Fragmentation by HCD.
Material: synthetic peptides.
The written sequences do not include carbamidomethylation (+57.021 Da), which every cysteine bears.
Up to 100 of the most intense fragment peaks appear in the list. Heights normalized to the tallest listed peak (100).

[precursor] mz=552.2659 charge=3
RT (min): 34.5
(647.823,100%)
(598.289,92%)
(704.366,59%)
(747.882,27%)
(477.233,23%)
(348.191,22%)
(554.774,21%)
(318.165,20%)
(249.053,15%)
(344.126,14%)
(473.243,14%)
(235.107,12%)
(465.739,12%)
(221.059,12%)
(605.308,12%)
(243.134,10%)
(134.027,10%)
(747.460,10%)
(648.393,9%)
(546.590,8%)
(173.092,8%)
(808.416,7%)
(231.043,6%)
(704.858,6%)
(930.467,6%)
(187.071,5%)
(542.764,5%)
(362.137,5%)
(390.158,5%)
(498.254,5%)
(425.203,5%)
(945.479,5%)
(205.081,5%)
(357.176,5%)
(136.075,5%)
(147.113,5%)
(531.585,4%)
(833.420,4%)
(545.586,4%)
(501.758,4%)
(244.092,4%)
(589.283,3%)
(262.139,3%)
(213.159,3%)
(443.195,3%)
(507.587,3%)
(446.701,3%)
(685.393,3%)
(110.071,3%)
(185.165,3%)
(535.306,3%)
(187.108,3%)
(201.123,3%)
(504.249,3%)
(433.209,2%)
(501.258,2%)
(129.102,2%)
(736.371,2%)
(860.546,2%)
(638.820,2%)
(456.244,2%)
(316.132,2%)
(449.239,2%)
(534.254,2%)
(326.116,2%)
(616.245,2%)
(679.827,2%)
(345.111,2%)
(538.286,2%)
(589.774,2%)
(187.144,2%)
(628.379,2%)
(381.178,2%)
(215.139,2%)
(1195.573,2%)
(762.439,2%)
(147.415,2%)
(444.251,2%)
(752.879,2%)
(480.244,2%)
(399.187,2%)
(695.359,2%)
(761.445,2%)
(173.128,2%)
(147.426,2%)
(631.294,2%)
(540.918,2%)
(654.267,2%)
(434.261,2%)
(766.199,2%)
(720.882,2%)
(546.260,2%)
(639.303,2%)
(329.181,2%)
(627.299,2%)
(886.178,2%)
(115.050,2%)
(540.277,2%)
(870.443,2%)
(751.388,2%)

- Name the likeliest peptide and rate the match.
  CSIVSYHGNVLYDK
Estimated confidence: 99%

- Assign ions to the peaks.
  110.071 imm. H | 129.102 y1-H2O | 136.075 imm. Y | 147.113 y1 | 173.128 int. SI-CO | 185.165 int. IV-CO | 187.108 int. VS | 201.123 int. SI | 213.159 int. IV | 262.139 y2 | 425.203 y3 | 473.243 y8(2+) | 538.286 y4 | 546.260 precursor-H2O(3+) | 546.590 precursor-NH3(3+) | 554.774 y9(2+) | 589.283 y10-H2O(2+) | 589.774 y10-NH3(2+) | 598.289 y10(2+) | 638.820 y11-H2O(2+) | 647.823 y11(2+) | 695.359 y12-H2O(2+) | 704.366 y12(2+) | 747.882 y13(2+) | 808.416 y7 | 945.479 y8 | 1195.573 y10

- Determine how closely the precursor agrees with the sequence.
  Calc. m/z 552.2680, error -3.8 ppm.

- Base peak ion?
  The peak at m/z 647.823 is y11(2+): the last 11 residues (VSYHGNVLYDK), charge 2+.